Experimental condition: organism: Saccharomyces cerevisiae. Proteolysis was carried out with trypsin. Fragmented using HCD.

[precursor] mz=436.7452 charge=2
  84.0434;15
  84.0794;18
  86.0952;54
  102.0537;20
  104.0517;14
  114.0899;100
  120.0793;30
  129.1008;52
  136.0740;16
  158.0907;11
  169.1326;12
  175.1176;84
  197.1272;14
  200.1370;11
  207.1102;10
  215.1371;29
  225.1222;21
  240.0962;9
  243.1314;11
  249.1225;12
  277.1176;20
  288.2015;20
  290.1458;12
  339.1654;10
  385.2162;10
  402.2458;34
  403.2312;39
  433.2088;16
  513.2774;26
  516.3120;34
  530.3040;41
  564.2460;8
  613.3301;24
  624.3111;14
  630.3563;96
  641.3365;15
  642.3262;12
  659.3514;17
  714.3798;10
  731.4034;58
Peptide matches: {"(ac)-VTNIIDR": "45%", "(ac)-VTNILDR": "45%"}
I/L variants: identical fragment masses.
Annotated peaks (top candidate): 114.0899: a1; 630.3563: y5; 175.1176: y1; 731.4034: y6; 86.0952: immonium L/I; 403.2312: y3; 516.3120: y4; 215.1371: a2; 613.3301: y5-17; 225.1222: b2-18; 290.1458: y2; 243.1314: b2; 158.0907: y1-17; 339.1654: b3-18; 385.2162: y3-18; 714.3798: y6-17